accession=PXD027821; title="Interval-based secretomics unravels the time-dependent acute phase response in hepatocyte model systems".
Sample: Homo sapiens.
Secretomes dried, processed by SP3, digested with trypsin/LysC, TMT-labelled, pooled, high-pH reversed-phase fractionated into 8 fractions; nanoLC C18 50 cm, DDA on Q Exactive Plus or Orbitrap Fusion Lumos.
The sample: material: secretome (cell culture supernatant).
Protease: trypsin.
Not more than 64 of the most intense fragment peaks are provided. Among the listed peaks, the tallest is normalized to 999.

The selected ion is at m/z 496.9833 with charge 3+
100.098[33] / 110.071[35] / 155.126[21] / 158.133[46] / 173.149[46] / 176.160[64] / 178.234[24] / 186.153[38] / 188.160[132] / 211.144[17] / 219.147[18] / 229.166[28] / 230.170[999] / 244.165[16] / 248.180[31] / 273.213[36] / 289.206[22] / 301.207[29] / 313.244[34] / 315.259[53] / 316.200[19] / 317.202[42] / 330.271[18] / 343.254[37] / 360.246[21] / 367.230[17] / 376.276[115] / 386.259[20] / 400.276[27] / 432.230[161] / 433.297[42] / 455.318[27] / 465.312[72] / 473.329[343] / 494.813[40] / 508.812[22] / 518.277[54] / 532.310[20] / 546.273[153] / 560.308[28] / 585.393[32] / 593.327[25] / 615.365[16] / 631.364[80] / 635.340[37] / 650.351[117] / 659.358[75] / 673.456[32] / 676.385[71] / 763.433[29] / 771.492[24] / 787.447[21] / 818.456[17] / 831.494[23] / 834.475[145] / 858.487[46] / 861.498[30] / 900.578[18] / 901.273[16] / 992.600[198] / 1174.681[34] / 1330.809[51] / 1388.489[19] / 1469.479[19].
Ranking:
#1 [+229.1629]-SDNIK[+229.1629]PK[+229.1629] (98%)
Elemental formula: C58[13C]12H120N13[15N]3O18
Precursor mass error: +0.0 ppm
Intensity explained: 51%
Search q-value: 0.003
From protein: Survival motor neuron protein (SMN1, Q16637)
Protein's organism: Homo sapiens
Stretches of unproven order: none
Peak labels:
100.098[33] ? / 110.071[35] ? / 155.126[21] ? / 158.133[46] ? / 173.149[46] ? / 176.160[64] ? / 178.234[24] ? / 186.153[38] ? / 188.160[132] ? / 211.144[17] ? / 219.147[18] ? / 229.166[28] ? / 230.170[999] cleaved tag / 244.165[16] ? / 248.180[31] ? / 273.213[36] ? / 289.206[22] a_1+ / 301.207[29] ? / 313.244[34] ? / 315.259[53] ? / 316.200[19] ? / 317.202[42] b_1+ / 330.271[18] ? / 343.254[37] ? / 360.246[21] ? / 367.230[17] ? / 376.276[115] y_1+ / 386.259[20] ? / 400.276[27] ? / 432.230[161] b_2+ / 433.297[42] ? / 455.318[27] y_2-H2O+ / 465.312[72] ? / 473.329[343] y_2+ / 494.813[40] ? / 508.812[22] b_5++ / 518.277[54] a_3+ / 532.310[20] ? / 546.273[153] b_3+ / 560.308[28] ? / 585.393[32] int NIK[+229.1629] / 593.327[25] ? / 615.365[16] ? / 631.364[80] a_4+ / 635.340[37] ? / 650.351[117] ? / 659.358[75] b_4+ / 673.456[32] ? / 676.385[71] ? / 763.433[29] ? / 771.492[24] ? / 787.447[21] ? / 818.456[17] ? / 831.494[23] ? / 834.475[145] ? / 858.487[46] ? / 861.498[30] ? / 900.578[18] ? / 901.273[16] ? / 992.600[198] ? / 1174.681[34] ? / 1330.809[51] ? / 1388.489[19] ? / 1469.479[19] ?.